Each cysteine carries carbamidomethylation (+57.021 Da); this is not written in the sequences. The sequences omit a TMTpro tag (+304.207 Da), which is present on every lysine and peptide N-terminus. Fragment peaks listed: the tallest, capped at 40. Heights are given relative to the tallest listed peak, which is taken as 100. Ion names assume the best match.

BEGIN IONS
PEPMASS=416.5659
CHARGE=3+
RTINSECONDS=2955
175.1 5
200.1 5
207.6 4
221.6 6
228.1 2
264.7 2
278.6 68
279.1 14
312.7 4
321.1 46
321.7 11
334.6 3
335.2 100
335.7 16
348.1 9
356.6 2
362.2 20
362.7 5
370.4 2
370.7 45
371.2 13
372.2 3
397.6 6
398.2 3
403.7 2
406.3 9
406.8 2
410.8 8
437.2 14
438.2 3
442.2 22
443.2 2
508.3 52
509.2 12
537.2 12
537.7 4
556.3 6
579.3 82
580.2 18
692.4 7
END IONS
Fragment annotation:
175.1,y1 +R
437.2,y3 +FD
508.3,y4 +A
579.3,y5 +A
692.4,y6 +L
403.7,y7^2+ +N
442.2,b1 +H
556.3,b2 +N
278.6,b2^2+
335.2,b3^2+ +L
370.7,b4^2+ +A
406.3,b5^2+ +A
537.2,b7^2+ +FD
410.8,prec-18^3+
438.2,y3 iso1
443.2,b1 iso1
509.2,y4 iso1
580.2,y5 iso1
Proposed sequence: HNLAAFDR
ID confidence: almost certain, 99%
Mods: only the fixed ones | Chemical formula: C49[13C]7H87N15[15N]2O15 | Theoretical neutral mass: 1246.6743 Da | Precursor error: +1.2 ppm | Intensity explained: 72% | Bonds covered: 6 of 7 | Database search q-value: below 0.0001 | Protein's organism: Streptomyces formicae

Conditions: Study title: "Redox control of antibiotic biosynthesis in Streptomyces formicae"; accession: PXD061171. Sample origin: Streptomyces formicae. Sample conditions: material: whole-cell biomass; medium: SFM agar; time: 5 days growth. Proteolysis was carried out with trypsin. The spectra come from Orbitrap Eclipse, and fragmentation was by CID. Fragment m/z values are accurate only to about 0.5.